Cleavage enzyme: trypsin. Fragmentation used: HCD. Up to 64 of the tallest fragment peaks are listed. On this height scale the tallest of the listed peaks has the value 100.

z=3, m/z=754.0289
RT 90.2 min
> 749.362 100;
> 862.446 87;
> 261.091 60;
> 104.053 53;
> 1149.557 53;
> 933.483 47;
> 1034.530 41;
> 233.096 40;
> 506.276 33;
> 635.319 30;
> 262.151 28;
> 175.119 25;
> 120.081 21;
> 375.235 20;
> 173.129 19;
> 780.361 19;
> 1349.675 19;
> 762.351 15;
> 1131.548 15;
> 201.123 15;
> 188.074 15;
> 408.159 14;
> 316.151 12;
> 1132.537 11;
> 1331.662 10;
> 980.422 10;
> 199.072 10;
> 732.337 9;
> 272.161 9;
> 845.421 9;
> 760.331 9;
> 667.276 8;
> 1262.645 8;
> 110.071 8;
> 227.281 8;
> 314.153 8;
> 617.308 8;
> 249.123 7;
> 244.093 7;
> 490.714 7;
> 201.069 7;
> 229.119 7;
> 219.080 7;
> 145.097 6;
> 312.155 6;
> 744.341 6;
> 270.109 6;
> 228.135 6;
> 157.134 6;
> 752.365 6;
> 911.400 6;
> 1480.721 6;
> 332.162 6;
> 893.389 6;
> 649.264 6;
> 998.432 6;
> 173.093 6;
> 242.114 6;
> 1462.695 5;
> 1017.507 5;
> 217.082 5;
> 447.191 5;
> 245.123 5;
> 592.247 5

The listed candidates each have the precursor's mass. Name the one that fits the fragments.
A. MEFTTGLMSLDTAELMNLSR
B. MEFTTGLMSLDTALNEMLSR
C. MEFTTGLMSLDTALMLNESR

B
The number of matched b and y ions is 16 for A, 19 for B and 16 for C.

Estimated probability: 99%
Ion assignments:
y6	749.362
y7	862.446
b2	261.091
immonium M	104.053
y10	1149.557
y8	933.483
y9	1034.530
a2	233.096
y4	506.276
y5	635.319
y2	262.151
y1	175.119
immonium F	120.081
y3	375.235
internal SL-28	173.129
b7	780.361
y12	1349.675
b7-18	762.351
y10-18	1131.548
internal SL	201.123
b3	408.159
internal SLD	316.151
y10-17	1132.537
y12-18	1331.662
b9-18	980.422
internal DT-18	199.072
y6-17	732.337
internal TGL	272.161
y7-17	845.421
b6	667.276
y11	1262.645
internal LMS-18	314.153
y5-18	617.308
internal FT	249.123
internal NE	244.093
internal MS-18	201.069
internal LD	229.119
internal MS	219.080
internal TA-28	145.097
internal LN	228.135
a7	752.365
b8	911.400
y13	1480.721
internal LMS	332.162
b8-18	893.389
b6-18	649.264
b9	998.432
internal TA	173.093
y13-18	1462.695
y9-17	1017.507
internal DT	217.082
internal MSLD	447.191
y2-17	245.123
b5-18	592.247